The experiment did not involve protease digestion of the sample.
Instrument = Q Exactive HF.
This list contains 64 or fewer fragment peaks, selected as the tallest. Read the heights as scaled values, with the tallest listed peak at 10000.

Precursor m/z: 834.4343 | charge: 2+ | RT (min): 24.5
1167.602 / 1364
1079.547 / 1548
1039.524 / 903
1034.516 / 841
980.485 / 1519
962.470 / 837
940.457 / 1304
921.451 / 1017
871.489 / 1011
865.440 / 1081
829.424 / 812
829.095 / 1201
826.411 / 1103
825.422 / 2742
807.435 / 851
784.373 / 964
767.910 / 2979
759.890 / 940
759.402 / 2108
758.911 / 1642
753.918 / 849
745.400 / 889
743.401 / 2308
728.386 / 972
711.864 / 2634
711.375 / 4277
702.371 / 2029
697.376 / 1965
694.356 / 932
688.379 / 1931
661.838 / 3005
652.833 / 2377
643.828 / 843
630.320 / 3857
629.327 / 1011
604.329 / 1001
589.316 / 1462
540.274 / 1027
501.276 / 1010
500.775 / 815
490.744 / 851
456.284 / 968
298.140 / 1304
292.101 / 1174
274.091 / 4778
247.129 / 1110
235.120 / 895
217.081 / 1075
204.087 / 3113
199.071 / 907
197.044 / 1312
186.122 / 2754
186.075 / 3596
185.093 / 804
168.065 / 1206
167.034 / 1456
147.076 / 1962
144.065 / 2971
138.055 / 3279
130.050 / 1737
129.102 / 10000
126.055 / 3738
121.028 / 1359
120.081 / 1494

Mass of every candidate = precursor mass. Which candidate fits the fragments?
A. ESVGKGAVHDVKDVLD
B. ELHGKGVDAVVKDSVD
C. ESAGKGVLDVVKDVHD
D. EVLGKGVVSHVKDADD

Candidate A, ESVGKGAVHDVKDVLD. Looking at matched b and y ions, we get 19 for A, 1 for B, 4 for C and 1 for D.

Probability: 0.99
Fragment ions:
247.129 → y2+
589.316 → y5+
688.379 → y6+
940.457 → y8+
1039.524 → y9+
1167.602 → y11+
217.081 → b2+
501.276 → b5+
629.327 → b7+
728.386 → b8+
865.440 → b9+
980.485 → b10+
490.744 → b10++
1079.547 → b11+
540.274 → b11++
604.329 → b12++
661.838 → b13++
711.375 → b14++
767.910 → b15++
199.071 → b2-H2O+
298.140 → b3-H2O+
962.470 → b10-H2O+
652.833 → b13-H2O++
702.371 → b14-H2O++
758.911 → b15-H2O++
759.402 → b15-NH3++
825.422 → precursor-H2O++
456.284 → internal KDVL